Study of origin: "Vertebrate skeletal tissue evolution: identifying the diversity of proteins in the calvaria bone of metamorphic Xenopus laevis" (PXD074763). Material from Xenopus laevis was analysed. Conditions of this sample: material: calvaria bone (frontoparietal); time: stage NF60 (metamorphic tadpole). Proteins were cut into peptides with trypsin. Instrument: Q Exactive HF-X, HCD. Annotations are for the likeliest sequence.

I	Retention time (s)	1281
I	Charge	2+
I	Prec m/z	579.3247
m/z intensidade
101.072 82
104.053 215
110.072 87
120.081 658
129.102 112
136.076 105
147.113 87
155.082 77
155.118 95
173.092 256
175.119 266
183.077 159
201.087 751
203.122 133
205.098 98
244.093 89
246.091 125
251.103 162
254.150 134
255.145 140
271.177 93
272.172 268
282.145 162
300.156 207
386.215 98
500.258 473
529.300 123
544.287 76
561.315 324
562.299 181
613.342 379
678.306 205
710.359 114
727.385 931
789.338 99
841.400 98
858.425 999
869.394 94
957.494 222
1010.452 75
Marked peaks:
y1+: 147.113
y5+: 529.300
y1-H2O+: 129.102
a1+: 101.072
immonium H: 110.072
Best hit: QLHLHPEGVK (confidence 0.35); or SSGIKWLNPR (confidence 0.10); or something unlisted (confidence 0.55)
Another sequence also explains some of the peaks.
Neutral mass: 1156.635 Da